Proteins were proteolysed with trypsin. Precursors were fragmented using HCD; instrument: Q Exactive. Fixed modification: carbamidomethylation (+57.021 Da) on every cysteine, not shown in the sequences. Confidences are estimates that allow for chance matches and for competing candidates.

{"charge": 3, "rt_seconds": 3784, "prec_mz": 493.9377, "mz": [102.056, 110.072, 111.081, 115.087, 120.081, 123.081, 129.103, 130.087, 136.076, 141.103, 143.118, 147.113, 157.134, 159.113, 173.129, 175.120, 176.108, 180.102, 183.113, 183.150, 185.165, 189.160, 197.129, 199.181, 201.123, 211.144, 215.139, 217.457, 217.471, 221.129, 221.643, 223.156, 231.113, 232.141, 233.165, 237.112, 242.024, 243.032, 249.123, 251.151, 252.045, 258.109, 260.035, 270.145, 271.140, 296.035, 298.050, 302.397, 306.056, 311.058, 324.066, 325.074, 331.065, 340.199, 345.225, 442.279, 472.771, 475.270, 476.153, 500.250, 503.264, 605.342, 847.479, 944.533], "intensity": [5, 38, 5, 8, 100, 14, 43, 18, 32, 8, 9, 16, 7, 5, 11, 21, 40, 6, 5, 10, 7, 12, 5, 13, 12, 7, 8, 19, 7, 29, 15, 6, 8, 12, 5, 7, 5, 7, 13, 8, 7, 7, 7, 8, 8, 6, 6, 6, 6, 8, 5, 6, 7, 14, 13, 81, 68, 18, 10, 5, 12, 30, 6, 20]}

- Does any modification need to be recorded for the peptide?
  Yes. Reportable: a diglycine remnant of ubiquitin on K7.

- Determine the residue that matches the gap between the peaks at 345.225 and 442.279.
  Measured gap 97.054 versus residue mass 97.053: a match to proline (P).

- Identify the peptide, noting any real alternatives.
    FTSSLPK[+114.0429]YPLGR, almost certain

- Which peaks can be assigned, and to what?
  {"175.120": "y1+", "232.141": "y2+", "345.225": "y3+", "442.279": "y4+", "221.643": "y4++", "605.342": "y5+", "847.479": "y6+", "944.533": "y7+", "472.771": "y7++", "249.123": "b2+", "231.113": "b2-H2O+", "221.129": "a2+", "173.129": "internal SL-CO", "183.113": "internal SL-H2O", "183.150": "internal LP-CO", "201.123": "internal SL", "211.144": "internal LP", "340.199": "internal PK[+114.0429]", "503.264": "internal PK[+114.0429]Y", "120.081": "immonium F", "136.076": "immonium Y"}